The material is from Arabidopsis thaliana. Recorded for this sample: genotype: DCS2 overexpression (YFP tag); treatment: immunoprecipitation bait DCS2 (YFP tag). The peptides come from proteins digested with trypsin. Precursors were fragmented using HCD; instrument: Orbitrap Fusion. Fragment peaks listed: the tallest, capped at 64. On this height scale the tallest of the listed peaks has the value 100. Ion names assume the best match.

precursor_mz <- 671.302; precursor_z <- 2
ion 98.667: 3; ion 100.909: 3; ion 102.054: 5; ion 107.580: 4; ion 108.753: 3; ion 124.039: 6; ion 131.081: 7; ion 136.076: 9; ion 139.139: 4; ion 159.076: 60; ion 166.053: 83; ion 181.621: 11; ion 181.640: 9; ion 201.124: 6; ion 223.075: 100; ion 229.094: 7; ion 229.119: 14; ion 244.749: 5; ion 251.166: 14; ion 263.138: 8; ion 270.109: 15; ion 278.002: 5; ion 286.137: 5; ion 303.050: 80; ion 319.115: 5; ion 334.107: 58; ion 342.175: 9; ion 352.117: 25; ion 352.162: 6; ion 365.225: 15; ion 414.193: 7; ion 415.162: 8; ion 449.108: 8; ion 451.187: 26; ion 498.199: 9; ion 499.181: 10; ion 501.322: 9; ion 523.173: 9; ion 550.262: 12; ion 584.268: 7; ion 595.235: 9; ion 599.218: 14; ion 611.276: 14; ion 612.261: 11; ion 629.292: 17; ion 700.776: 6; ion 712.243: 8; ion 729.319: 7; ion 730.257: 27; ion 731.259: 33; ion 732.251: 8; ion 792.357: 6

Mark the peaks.
y1+ (166.053) | y2+ (223.075) | y3+ (352.117) | y4+ (451.187) | y5+ (550.262) | b2+ (159.076) | b6+ (629.292) | b7+ (792.357) | y3-H2O+ (334.107) | b3-H2O+ (270.109) | b5-H2O+ (498.199) | b5-NH3+ (499.181) | b6-H2O+ (611.276) | b6-NH3+ (612.261) | a2+ (131.081) | internal VE-CO (201.124) | internal NN (229.094) | internal VE (229.119) | internal YV (263.138) | internal NNL (342.175) | E immonium (102.054) | Y immonium (136.076)

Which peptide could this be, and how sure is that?
SAENNLYVVEGM[Oxidation] (99%)

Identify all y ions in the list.
y1, y2, y3, y4 and y5.

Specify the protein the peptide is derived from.
Chaperonin 60 subunit beta 1, chloroplastic (CPN60B1, P21240), residues 236 to 247; the same sequence is also encoded elsewhere (other genes: 3).